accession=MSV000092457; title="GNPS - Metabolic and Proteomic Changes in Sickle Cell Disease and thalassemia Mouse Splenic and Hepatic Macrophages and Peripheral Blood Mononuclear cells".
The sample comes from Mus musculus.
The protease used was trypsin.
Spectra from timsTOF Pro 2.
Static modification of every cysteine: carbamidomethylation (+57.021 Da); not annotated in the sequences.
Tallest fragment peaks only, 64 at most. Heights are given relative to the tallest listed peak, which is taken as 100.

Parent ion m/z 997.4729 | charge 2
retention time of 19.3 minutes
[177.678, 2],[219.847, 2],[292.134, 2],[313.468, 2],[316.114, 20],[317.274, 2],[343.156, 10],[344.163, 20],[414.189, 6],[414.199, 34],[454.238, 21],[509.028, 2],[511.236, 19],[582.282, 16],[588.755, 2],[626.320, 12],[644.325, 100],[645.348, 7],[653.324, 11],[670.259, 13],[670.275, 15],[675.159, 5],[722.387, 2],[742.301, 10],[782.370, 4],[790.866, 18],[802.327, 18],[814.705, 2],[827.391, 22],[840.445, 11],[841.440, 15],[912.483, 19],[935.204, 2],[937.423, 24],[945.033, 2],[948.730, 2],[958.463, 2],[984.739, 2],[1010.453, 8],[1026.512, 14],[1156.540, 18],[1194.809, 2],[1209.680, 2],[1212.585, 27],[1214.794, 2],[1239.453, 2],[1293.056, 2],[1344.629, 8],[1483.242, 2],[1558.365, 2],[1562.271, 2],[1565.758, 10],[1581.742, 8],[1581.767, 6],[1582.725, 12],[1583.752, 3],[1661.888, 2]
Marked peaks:
644.325  y6
840.445  y8 +PV
1026.512  y10 +DA
1212.585  y12 +GE
790.866  y16++
343.156  b4
414.199  b5 +A
582.282  b7 +PA
653.324  b8 +A
782.370  b9 +E
626.320  y6-H2O
316.114  int. EGE
ID: [+42.0106]-SAAAAPAAEGEDAPVPPSSEK
Posterior probability: 90%
Modified residues: acetylation on the N-terminus
Formula: C84H132N22O34
Mass error: +1.8 ppm
Intensity explained: 46%
Bond coverage: 8 of 20
Source protein: Protein DEK (Dek, Q7TNV0)
Protein positions: 2-22
Protein's organism: Mus musculus
Neutral mass: 1992.931 Da